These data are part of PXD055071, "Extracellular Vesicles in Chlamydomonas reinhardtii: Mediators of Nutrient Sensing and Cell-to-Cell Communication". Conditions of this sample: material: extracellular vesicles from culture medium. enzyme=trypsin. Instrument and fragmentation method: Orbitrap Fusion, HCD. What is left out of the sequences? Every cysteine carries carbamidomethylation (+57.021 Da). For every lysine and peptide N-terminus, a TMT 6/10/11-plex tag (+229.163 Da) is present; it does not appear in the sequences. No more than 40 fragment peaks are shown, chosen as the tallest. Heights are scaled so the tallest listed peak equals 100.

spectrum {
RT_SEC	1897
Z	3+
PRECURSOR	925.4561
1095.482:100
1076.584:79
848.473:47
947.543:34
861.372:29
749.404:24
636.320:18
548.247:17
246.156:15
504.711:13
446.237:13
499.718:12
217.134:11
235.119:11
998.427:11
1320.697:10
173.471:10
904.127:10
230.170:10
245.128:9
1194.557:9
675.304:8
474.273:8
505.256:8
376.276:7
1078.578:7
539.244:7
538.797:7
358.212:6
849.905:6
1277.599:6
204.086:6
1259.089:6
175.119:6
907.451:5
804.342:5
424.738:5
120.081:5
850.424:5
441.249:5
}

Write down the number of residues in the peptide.
23 residues in total.

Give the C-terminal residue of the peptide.
Arginine (R).

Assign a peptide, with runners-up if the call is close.
YQDLVVEPFLM(+15.99)VPHGEGGDAEAR
Estimated confidence: fairly confident, 90%

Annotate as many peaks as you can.
mz,ion
175.119,y1
246.156,y2
446.237,y4
675.304,y7
804.342,y8
861.372,y9
998.427,y10
499.718,y10++
1095.482,y11
548.247,y11++
1194.557,y12
849.905,y16++
636.320,b3
749.404,b4
848.473,b5
947.543,b6
1076.584,b7
1320.697,b9
539.244,y11-H2O++
904.127,parent-CH4SO+++
217.134,internal PF-CO
235.119,internal PH
245.128,internal PF
358.212,internal PFL
120.081,immonium F
230.170,intact tag

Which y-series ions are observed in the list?
y1, y2, y4, y7, y8, y9, y10, y11, y12 and y16.

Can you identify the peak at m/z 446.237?
The signal at m/z 446.237 corresponds to y4, namely the last 4 residues (AEAR), charge 1+.

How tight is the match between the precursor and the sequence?
The calculated value is m/z 925.4601, and the resulting error is -4.3 ppm.

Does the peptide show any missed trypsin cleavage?
Zero.